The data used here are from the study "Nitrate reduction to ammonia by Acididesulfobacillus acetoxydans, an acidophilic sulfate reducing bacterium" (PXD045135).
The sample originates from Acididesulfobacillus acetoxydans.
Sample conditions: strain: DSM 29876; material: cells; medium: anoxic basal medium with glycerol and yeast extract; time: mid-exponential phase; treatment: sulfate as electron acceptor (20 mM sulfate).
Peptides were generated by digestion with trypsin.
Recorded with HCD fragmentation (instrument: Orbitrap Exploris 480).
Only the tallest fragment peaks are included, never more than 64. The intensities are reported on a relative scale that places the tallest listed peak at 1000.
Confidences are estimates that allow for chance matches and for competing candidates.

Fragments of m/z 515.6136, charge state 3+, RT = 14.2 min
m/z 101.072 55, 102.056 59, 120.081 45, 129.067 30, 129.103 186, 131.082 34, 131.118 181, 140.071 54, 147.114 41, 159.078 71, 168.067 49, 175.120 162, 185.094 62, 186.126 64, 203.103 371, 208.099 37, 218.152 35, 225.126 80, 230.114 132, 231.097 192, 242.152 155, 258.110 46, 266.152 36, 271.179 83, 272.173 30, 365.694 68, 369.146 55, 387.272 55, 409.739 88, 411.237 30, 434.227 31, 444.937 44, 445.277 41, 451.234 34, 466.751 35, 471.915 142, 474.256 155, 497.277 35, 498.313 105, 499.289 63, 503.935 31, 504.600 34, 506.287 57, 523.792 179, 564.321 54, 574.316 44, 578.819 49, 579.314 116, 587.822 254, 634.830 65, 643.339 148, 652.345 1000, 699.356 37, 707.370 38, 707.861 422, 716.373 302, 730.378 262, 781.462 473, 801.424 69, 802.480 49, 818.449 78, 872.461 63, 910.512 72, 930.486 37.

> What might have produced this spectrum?
LQEQVEQVYRPR
Match confidence: 99%
Other contenders: none

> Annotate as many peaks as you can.
* 101.072 = Imm-Q
* 102.056 = Imm-E
* 175.120 = y1
* 225.126 = b2-NH3
* 230.114 = int(QE-CO)
* 242.152 = b2
* 258.110 = int(QE)
* 272.173 = y2
* 409.739 = y6^2
* 474.256 = y7^2
* 523.792 = y8^2
* 574.316 = y4-NH3
* 578.819 = y9-H2O^2
* 579.314 = y9-NH3^2
* 587.822 = y9^2
* 643.339 = y10-H2O^2
* 652.345 = y10^2
* 707.370 = y11-H2O^2
* 707.861 = y11-NH3^2
* 716.373 = y11^2
* 930.486 = y7-NH3